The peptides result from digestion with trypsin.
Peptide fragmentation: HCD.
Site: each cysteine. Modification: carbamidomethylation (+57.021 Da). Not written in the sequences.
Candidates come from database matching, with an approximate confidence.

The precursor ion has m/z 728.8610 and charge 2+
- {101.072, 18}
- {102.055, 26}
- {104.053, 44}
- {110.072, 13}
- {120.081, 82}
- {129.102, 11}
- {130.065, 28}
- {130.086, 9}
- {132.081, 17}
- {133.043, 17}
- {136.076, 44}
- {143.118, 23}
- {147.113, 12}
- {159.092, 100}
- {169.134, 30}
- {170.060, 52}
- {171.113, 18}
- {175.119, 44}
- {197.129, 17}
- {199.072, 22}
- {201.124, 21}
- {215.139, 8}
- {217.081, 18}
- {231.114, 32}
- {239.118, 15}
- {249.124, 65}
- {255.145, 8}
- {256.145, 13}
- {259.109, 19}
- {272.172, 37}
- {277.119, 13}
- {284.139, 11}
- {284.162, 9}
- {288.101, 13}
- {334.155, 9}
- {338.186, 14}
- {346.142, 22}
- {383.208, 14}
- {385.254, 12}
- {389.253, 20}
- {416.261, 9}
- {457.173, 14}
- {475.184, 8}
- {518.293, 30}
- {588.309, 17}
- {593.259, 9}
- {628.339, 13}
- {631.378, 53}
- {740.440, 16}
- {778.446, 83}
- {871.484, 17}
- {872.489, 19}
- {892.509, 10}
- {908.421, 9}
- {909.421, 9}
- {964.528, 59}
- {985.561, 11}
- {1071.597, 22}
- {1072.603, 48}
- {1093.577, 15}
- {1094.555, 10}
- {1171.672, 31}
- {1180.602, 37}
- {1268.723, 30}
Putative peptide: EFSEWFIETLR (confidence 99%)
Modified residues: none
Elemental formula: C69H97N15O20
Mass error: +2.8 ppm
Intensity explained: 48%
Backbone bonds with an ion: 8 of 10
Observed mass: 1455.707 Da
Residues whose order the peaks leave open: E1-F2, T9-L10
Matched peaks:
102.055  a1
120.081  imm F
159.092  imm W
175.119  y1
197.129  TL-H2O internal
199.072  SE-H2O internal
215.139  TL internal
217.081  SE internal
249.124  a2
259.109  b2-H2O
277.119  b2
334.155  WF internal
346.142  b3-H2O
389.253  y3
475.184  b4-H2O
518.293  y4
631.378  y5
778.446  y6
964.528  y7
1093.577  y8
1180.602  y9
Further peaks fit a co-eluting peptide: WPVSLMQNLLPR, charge 2, m/z 727.40; its peaks: y2 272.172, b2 284.139, b3 383.208, y3 385.254, y6 740.440, y7 871.484, y9 1071.597